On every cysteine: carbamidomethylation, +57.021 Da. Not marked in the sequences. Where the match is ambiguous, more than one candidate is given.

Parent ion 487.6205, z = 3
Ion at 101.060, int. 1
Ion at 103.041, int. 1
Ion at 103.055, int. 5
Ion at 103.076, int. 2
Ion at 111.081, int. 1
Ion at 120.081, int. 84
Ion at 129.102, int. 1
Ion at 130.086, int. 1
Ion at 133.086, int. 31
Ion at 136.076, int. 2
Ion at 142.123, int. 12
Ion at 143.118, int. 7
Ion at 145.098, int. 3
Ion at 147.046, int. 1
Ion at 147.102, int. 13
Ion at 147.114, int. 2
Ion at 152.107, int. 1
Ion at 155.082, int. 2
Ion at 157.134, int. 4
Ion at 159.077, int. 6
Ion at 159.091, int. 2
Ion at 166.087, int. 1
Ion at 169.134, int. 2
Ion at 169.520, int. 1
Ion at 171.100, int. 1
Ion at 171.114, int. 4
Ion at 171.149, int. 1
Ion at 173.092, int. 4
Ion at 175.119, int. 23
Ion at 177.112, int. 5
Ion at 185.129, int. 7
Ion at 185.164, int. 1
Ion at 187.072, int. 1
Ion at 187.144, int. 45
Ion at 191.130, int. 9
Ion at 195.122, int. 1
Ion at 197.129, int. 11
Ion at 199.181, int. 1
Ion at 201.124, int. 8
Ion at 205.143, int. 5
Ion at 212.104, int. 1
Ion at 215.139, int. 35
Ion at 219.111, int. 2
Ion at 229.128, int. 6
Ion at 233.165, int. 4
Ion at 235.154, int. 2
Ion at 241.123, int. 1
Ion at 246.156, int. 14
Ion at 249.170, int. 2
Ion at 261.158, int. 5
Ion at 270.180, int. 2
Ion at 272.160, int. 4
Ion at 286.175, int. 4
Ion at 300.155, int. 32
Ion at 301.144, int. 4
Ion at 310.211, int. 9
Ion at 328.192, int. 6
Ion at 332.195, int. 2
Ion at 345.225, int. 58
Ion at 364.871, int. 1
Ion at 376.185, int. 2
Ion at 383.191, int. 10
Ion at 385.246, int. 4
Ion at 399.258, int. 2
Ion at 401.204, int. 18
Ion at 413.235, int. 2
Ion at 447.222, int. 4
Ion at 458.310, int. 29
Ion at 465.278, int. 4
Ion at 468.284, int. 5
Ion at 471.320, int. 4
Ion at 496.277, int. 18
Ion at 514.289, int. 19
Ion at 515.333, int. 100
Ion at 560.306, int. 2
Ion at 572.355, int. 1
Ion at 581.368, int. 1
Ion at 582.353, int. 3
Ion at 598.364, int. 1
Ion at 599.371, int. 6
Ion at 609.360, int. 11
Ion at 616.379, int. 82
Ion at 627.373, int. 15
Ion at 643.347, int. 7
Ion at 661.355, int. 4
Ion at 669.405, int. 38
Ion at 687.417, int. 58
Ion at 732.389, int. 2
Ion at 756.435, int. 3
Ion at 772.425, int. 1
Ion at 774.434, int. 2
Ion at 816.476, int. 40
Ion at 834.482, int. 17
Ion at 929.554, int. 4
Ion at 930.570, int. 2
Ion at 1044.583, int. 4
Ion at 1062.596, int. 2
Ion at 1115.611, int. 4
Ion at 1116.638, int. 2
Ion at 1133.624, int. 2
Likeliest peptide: ITLADLFATGIVAR
P(correct): 0.99
Mods: none; Molecular formula: C67H113N17O19; Calculated mass: 1459.8399 Da; Precursor error: -0.1 ppm; Intensity explained: 81%; Bond coverage: 12 of 13; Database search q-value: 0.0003; From protein: Uncharacterized protein (SMACR_02671, A0A8S9A356); Precursor neutral mass: 1459.840 Da; Stretches of unproven order: I1-T2
Peak annotations: 120.081 is immonium F; 143.118 is int(GI-CO); 145.098 is int(AT-CO); 155.082 is int(AT-H2O); 157.134 is int(LA-CO); 159.077 is int(TG); 171.114 is int(GI); 173.092 is int(AT); 175.119 is y1; 185.129 is int(LA); 187.072 is int(AD); 187.144 is a2; 197.129 is b2-H2O; 215.139 is b2; 219.111 is int(FA); 229.128 is y2-NH3; 233.165 is int(LF-CO); 246.156 is y2; 261.158 is int(LF); 270.180 is int(GIV); 272.160 is int(TGI); 286.175 is int(TLA); 300.155 is int(LAD); 310.211 is b3-H2O; 332.195 is int(LFA); 345.225 is y3; 376.185 is int(DLF); 399.258 is b4; 401.204 is int(TLAD); 447.222 is int(ADLF); 458.310 is y4; 496.277 is b5-H2O; 514.289 is b5; 515.333 is y5; 598.364 is y6-H2O; 609.360 is b6-H2O; 616.379 is y6; 627.373 is b6; 669.405 is y7-H2O; 687.417 is y7; 756.435 is b7-H2O; 774.434 is b7; 816.476 is y8-H2O; 834.482 is y8; 929.554 is y9-H2O; 1044.583 is y10-H2O; 1062.596 is y10; 1116.638 is b11; 1133.624 is y11

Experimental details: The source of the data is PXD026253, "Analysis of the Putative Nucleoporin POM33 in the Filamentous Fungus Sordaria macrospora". Origin (species): Sordaria macrospora. Recorded for this sample: material: mycelium; medium: biomalt maize medium (BMM), liquid; time: 3 days growth; extract: anti-TagRFP-T pulldown, in-gel tryptic digest. Digested with trypsin. Tandem mass spectra were obtained on Q Exactive HF. Charge deconvolution was applied to those fragments whose charge was readable.